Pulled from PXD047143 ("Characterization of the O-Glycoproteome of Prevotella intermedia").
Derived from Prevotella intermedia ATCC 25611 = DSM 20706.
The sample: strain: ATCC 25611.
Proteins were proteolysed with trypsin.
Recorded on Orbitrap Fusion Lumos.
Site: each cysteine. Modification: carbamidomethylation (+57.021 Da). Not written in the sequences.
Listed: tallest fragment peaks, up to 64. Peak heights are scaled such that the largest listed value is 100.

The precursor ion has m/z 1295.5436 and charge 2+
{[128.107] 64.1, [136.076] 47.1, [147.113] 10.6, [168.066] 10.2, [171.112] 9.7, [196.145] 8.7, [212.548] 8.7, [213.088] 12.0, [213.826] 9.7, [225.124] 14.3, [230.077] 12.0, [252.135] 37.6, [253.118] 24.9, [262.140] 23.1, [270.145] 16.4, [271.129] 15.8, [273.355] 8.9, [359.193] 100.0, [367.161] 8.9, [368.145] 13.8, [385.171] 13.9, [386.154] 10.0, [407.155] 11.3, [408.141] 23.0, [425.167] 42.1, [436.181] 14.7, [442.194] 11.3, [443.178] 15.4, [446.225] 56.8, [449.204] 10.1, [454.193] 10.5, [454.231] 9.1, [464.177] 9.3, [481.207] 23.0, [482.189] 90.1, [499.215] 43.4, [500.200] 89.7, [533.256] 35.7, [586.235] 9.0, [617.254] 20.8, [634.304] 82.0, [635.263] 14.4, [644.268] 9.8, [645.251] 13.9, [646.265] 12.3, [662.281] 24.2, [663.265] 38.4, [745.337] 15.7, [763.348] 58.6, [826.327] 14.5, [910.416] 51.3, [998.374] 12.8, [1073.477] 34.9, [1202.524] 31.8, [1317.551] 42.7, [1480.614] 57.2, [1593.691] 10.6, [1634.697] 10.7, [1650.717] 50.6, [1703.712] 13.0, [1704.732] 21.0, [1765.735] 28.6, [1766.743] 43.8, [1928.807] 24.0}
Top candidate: no peptide assigned